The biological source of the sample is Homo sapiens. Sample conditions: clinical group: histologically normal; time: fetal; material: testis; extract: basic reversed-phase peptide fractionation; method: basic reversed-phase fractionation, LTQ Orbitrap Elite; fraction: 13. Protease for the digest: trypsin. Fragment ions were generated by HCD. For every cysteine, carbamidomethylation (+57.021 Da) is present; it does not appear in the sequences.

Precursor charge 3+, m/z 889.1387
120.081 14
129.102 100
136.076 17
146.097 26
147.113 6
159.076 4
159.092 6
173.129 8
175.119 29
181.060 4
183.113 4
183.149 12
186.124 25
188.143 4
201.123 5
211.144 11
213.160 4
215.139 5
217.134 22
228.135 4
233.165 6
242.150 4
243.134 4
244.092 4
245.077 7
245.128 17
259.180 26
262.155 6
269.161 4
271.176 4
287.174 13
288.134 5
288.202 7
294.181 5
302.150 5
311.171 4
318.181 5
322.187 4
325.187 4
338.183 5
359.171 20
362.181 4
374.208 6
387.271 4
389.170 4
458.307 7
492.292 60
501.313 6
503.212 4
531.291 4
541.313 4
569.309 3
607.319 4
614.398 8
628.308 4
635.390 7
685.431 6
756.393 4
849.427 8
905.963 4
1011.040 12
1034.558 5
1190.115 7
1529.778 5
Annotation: y4 492.292, y1 175.119, a3 259.180, internal PFN 359.171, imm(Y) 136.076, imm(F) 120.081, b3 287.174, y17++ 1011.040, y14++ 849.427, y20++ 1190.115, b14-H2O 1529.778, internal LGF 318.181, y15++ 905.963, internal NPL 325.187, b5 531.291, y5 607.319, y12++ 756.393, b3-H2O 269.161, b6-NH3 628.308, b2 159.076, y2 322.187, y3-NH3 362.181, internal PFNPL 569.309
Candidate: TGKPFNPLLGETYELIREDLGFR (confidence 99%)
Elemental formula: C122H189N31O36 | Monoisotopic mass: 2664.3912 Da | Mass error: +1.2 ppm | Matched intensity: 40% | Protein match: Oxysterol-binding protein-related protein 2 (OSBPL2, Q9H1P3) | Protein positions: 148-170 | Organism: Homo sapiens | Order not shown by the fragments: T1-G2, P4-F5, P7-L8, G10-E11, T12-E18, L20-G21